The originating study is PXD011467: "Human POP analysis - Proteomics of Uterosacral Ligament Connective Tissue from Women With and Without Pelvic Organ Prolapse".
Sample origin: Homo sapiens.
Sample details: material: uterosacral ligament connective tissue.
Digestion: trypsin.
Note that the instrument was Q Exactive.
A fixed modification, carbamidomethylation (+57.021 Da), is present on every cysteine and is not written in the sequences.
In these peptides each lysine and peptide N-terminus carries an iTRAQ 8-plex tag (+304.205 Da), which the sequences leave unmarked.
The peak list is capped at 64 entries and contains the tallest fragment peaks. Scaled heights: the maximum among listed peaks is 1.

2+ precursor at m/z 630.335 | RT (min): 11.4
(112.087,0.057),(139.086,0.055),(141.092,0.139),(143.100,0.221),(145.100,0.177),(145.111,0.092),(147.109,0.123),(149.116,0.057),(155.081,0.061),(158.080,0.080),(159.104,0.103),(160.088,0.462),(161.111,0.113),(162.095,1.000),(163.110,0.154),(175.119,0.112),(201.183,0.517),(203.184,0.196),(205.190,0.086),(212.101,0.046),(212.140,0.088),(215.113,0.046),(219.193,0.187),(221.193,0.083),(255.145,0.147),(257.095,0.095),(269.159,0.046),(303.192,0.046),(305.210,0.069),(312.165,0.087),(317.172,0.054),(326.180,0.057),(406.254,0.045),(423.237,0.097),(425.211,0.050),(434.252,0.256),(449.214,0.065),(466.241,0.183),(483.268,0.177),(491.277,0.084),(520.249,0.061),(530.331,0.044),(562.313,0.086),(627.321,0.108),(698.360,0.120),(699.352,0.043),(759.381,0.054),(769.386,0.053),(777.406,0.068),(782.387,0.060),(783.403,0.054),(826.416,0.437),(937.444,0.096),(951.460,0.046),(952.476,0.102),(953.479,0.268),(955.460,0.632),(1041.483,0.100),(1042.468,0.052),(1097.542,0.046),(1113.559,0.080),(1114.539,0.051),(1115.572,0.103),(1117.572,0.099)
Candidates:
1. EGAAGSPGGPR	very high, 99%
PTMs: only the fixed ones
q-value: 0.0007
Source protein: Smoothelin (SMTN, P53814)
Position in protein: 774-784
Precursor neutral mass: 1258.655 Da
Order not fixed by the main ion series: G5-S6, P7-P10
Assigned peaks:
  112.087 immonium R-17
  175.119 y1
  212.101 PGG internal
  255.145 y2-17
  305.210 whole tag
  312.165 y3-17
  434.252 b1
  466.241 y5-17
  483.268 y5
  491.277 b2
  562.313 b3
  627.321 y7
  698.360 y8
  777.406 b6
  826.416 y10